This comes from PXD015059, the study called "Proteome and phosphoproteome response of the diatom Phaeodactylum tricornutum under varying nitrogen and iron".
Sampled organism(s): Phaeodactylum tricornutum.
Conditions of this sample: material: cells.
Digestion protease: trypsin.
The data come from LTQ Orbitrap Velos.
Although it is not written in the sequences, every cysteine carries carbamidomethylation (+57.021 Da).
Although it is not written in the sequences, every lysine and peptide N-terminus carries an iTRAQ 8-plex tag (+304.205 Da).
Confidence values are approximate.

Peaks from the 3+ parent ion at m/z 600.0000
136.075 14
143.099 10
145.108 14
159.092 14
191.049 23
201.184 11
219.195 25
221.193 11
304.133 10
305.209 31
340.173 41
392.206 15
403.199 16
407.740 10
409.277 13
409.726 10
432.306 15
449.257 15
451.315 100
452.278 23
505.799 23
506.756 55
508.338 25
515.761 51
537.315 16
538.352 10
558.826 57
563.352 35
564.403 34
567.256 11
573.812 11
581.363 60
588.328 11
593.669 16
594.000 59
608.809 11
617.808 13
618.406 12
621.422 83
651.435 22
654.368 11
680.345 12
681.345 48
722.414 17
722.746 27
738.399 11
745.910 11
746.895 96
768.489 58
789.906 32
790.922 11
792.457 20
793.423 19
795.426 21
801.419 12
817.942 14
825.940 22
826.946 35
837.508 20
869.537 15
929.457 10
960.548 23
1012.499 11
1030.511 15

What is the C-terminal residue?
That is lysine (K).

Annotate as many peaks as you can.
451.315 → y1
564.403 → y2
621.422 → y3
768.489 → y4
869.537 → y5
452.278 → b1
654.368 → b3
801.419 → b4
929.457 → b5
1030.511 → b6
1012.499 → b6-H2O
594.000 → p-H2O^3
305.209 → whole tag

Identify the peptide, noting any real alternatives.
FTTM(ox)QTFGLK
Estimated probability: 90%
Also possible: none

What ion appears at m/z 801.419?
The ion observed at m/z 801.419 is b4. It represents the first 4 residues (FTTM), charge 1+.

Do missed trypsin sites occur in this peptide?
The peptide contains none.

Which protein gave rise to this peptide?
PNPLA domain-containing protein (PTTT1_LOCUS23014, A0A8J9S970), residues 222 to 231.

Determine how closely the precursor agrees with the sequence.
The theoretical m/z is 600.0058, which gives an error of -9.7 ppm.